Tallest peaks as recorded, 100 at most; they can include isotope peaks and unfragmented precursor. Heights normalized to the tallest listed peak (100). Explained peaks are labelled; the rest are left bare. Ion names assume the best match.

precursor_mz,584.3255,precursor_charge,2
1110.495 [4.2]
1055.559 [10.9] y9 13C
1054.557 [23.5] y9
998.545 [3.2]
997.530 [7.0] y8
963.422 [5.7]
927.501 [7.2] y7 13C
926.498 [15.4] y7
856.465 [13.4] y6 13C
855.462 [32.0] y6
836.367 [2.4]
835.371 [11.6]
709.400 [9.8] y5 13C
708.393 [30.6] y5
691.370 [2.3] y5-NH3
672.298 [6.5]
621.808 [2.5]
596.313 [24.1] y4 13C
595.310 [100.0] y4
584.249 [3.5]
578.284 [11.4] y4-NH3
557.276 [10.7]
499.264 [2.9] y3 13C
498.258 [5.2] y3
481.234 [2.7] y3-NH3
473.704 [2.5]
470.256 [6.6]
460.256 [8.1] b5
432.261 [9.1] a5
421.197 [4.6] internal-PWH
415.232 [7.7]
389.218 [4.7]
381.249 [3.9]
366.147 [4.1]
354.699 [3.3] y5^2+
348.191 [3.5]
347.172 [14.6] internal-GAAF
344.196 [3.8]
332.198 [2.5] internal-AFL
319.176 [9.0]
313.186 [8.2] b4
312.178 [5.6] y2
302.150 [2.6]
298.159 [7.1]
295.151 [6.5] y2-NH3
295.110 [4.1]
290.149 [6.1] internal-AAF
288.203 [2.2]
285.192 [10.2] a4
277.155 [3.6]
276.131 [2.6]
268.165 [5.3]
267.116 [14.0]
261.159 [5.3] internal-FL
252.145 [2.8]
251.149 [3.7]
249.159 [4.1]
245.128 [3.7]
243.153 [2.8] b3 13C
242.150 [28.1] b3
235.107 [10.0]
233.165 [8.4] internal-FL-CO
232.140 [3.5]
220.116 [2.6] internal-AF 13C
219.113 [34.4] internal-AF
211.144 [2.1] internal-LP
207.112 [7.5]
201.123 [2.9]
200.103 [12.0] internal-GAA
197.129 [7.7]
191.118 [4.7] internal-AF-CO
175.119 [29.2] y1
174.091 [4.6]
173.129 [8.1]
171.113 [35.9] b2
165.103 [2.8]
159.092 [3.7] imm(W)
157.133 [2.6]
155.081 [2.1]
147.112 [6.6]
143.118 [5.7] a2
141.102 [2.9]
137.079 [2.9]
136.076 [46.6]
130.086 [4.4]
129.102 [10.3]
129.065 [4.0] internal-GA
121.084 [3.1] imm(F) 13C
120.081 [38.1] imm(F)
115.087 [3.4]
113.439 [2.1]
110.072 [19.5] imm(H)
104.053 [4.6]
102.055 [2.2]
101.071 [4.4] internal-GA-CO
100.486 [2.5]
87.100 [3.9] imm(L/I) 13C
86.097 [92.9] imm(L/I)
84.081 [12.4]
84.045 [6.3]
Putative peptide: IGAAFLPWHR
Probability: 99%
Other possibilities: none found
Chemical formula: C57H82N16O11
Calculated mass: 1166.6349 Da
Precursor error: +1.3 ppm
Protein's organism: Trichuris suis
Neutral mass: 1166.636 Da

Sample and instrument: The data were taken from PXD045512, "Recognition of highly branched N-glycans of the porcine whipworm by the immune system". Taxon: Trichuris suis. Enzyme used for proteolysis: trypsin. The mass spectrometer was Q Exactive.